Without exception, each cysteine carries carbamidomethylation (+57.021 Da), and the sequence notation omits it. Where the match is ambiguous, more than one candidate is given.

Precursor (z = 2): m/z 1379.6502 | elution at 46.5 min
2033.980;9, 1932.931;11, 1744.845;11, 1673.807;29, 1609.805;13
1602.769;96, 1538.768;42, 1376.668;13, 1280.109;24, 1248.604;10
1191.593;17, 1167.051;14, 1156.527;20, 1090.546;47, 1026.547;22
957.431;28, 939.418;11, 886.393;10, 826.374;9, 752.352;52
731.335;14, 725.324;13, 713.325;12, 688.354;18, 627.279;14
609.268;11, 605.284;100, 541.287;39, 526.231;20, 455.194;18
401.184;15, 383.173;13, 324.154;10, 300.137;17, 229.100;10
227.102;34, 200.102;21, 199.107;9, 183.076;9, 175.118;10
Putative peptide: AQPEPMATSTAAPEGQTPQIFPWM(ox)R (0.99)
PTMs: oxidation on M24; Calculated monoisotopic mass: 2757.2891 Da; Explained intensity: 88%; Bonds covered: 13 of 24; From protein: Homeobox protein Hox-B5 (HOXB5, P09067); Position in protein: 157-181; Organism: Homo sapiens; Residues whose order the peaks leave open: A1-Q2, P3-E4, P5-A7, S9-T10, P13-E14, G15-Q16, P18-I20, P22-M24
Ions assigned:
2033.980;9 <y18>, 1932.931;11 <y17>, 1744.845;11 <y15>, 1673.807;29 <y14>, 1609.805;13 <y14-CH4SO>
1602.769;96 <y13>, 1538.768;42 <y13-CH4SO>, 1376.668;13 <y11>, 1280.109;24 <y23++>, 1248.604;10 <?>
1191.593;17 <y9>, 1167.051;14 <y21++>, 1156.527;20 <b12>, 1090.546;47 <y8>, 1026.547;22 <y8-CH4SO>
957.431;28 <?>, 939.418;11 <?>, 886.393;10 <?>, 826.374;9 <b8>, 752.352;52 <y5>
731.335;14 <?>, 725.324;13 <b7>, 713.325;12 <?>, 688.354;18 <y5-CH4SO>, 627.279;14 <int. PEPMAT>
609.268;11 <?>, 605.284;100 <y4>, 541.287;39 <y4-CH4SO>, 526.231;20 <int. PEPMA>, 455.194;18 <int. PEPM>
401.184;15 <int. PMAT>, 383.173;13 <?>, 324.154;10 <int. PEP>, 300.137;17 <int. PMA>, 229.100;10 <int. PM>
227.102;34 <int. PE>, 200.102;21 <b2>, 199.107;9 <int. TP>, 183.076;9 <b2-NH3>, 175.118;10 <y1>

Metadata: The specimen is from Homo sapiens. Proteins were cut into peptides with trypsin. Fragmentation was carried out by HCD.